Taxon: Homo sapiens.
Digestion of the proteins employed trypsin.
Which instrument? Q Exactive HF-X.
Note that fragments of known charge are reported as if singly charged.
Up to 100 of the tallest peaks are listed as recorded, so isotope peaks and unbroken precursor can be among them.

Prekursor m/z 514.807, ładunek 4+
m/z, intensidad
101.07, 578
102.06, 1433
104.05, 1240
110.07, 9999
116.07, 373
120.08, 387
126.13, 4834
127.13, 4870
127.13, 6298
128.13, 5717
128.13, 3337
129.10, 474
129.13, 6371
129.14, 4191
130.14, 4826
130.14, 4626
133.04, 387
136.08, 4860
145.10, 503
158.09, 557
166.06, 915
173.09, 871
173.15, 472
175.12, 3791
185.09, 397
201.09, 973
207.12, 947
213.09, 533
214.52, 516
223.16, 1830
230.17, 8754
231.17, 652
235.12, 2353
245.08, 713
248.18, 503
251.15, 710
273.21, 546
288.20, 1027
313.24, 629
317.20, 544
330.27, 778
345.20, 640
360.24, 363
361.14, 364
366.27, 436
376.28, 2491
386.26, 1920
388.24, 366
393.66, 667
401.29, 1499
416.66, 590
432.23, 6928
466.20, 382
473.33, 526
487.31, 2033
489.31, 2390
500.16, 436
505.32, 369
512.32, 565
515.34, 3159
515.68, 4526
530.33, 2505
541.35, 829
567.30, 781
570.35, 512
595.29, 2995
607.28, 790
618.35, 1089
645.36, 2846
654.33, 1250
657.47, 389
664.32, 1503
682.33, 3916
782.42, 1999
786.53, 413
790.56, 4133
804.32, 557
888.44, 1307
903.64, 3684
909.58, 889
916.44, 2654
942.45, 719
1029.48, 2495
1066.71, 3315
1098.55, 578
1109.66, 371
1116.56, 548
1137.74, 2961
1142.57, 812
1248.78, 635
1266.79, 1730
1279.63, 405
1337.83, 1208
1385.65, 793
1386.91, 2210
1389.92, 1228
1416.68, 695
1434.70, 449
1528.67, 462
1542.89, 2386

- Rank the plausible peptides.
  MK(+229.16)ETAEAYLGK(+229.16)K(+229.16), very strong, 99%

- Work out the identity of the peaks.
  imm. E	102.06
imm. M	104.05
tag reporter	126.13
tag reporter	127.13
tag reporter	127.13
tag reporter	128.13
tag reporter	128.13
tag reporter	129.13
tag reporter	129.14
tag reporter	130.14
tag reporter	130.14
imm. Y	136.08
cleaved tag	230.17
cleaved tag M+1	231.17
y1	376.28
b2	489.31
b3	618.35
y3	790.56
y4	903.64
y5	1066.71
y6	1137.74
y7-H2O	1248.78
y7	1266.79
y8	1337.83

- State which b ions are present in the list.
  b2 and b3.

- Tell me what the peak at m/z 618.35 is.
  What appears at m/z 618.35 is b3, namely the first 3 residues (MKE), charge 1+.